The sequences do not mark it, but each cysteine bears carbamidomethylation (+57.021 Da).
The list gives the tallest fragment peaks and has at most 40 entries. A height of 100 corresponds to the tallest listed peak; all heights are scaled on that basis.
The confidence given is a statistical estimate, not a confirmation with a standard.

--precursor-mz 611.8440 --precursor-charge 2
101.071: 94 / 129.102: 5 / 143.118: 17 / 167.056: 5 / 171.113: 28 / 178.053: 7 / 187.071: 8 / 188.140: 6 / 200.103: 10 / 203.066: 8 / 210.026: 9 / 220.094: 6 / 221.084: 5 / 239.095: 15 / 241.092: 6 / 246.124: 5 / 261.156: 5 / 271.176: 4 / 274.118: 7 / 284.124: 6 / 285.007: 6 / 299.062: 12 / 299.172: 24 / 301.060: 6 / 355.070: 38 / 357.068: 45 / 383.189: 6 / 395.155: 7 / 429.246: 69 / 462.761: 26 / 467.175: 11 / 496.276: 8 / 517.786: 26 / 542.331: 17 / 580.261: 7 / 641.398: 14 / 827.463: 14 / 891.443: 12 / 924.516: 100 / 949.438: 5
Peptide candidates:
1) VAQPGEVLPAGGK, 99%
Calculated mass: 1221.6717 Da | Intensity explained: 67% | Bonds covered: 7 of 12 | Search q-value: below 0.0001 | Species: Pseudomonas aeruginosa | Order not shown by the fragments: V1-A2, G5-E6, P9-A10, G11-K13
Fragment assignments:
y10 924.516
Q immonium 101.071
y5 429.246
b2 171.113
y10(2+) 462.761
y11-H2O(2+) 517.786
b3 299.172
y6 542.331
a2 143.118
y9 827.463
y7 641.398
int(AQ) 200.103
int(PGEVL) 496.276
int(GE) 187.071
int(PGE) 284.124
y3 261.156
y1-H2O 129.102
a3 271.176

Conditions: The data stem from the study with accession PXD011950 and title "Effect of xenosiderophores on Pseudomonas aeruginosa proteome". Organism(s): Pseudomonas aeruginosa PAO1. Conditions of this sample: strain: PAO1; material: cell lysate; medium: iron-starvation medium. The enzyme used for digestion was trypsin. The instrument was Q Exactive.